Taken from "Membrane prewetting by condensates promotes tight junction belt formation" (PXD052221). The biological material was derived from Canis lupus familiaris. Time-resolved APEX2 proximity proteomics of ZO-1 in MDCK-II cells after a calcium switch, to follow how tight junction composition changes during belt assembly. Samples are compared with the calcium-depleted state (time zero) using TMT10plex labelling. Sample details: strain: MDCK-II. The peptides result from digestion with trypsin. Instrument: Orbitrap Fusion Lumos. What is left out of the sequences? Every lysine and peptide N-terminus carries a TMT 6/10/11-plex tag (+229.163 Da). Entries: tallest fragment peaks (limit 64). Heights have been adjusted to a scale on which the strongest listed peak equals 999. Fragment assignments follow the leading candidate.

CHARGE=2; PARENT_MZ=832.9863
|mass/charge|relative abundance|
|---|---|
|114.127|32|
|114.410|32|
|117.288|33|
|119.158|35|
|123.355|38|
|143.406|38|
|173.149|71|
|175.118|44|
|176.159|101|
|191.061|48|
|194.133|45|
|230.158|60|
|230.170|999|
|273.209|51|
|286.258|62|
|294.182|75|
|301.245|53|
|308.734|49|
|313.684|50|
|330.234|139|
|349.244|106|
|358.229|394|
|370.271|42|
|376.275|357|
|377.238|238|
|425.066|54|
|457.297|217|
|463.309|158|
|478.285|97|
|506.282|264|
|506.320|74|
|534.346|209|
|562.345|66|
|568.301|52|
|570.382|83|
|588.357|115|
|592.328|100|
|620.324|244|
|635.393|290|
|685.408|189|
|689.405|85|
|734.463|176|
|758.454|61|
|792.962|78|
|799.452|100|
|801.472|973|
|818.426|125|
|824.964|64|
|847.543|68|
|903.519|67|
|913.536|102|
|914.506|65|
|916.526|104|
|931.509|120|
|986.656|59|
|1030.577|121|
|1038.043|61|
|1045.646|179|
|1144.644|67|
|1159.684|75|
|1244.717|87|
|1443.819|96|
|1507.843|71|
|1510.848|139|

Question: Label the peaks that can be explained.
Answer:
| m/z | ion |
|---|---|
| 230.170 | whole tag |
| 349.244 | a(1) |
| 376.275 | y(1) |
| 377.238 | b(1) |
| 463.309 | y(2) |
| 478.285 | a(2) |
| 506.282 | b(2) |
| 534.346 | y(3) |
| 592.328 | a(3) |
| 620.324 | b(3) |
| 635.393 | y(4) |
| 734.463 | y(5) |
| 818.426 | b(5) |
| 847.543 | y(6) |
| 903.519 | a(6) |
| 931.509 | b(6) |
| 1030.577 | b(7) |
| 1045.646 | y(8) |
| 1159.684 | y(9) |

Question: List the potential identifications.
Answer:
#1 FENPTLVTASK | 99%

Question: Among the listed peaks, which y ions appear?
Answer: y1, y2, y3, y4, y5, y6, y8 and y9.

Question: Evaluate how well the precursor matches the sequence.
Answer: The m/z should be 832.9848 in theory, so the error is +1.8 ppm.

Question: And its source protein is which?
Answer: WD repeat-containing protein 75 (WDR75, A0A8C0NDC5), residues 456 to 466.